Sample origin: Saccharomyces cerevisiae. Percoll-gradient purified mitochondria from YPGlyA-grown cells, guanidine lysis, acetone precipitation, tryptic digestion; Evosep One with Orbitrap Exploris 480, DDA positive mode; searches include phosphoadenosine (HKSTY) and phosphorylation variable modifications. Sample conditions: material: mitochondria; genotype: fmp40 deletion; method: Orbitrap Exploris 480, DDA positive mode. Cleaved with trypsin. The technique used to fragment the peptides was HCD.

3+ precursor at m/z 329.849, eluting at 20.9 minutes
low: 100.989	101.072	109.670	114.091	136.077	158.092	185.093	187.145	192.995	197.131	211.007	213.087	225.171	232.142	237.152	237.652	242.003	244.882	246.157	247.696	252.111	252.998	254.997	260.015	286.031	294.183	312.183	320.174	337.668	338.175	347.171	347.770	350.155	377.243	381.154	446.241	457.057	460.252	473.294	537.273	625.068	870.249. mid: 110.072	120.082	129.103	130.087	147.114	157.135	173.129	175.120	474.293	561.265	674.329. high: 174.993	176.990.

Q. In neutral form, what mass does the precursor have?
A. In daltons, 986.525, from (m/z − 1.00728) × 3.

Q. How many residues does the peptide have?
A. 8 residues long.

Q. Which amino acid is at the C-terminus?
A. Lysine, i.e. K.

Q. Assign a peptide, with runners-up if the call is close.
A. LSIHNEFK - 95%

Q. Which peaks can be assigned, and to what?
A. 110.072: immonium H, 120.082: immonium F, 129.103: y1-H2O, 130.087: y1-NH3, 147.114: y1, 173.129: a2, 294.183: y2, 337.668: y5²⁺, 381.154: HNE internal, 537.273: y4, 674.329: y5

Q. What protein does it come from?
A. MIOREX complex component 6 (MRX6, P48564), residues 360 to 367.

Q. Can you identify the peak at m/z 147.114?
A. It is y1 at m/z 147.114: the last residue (K), charge 1+.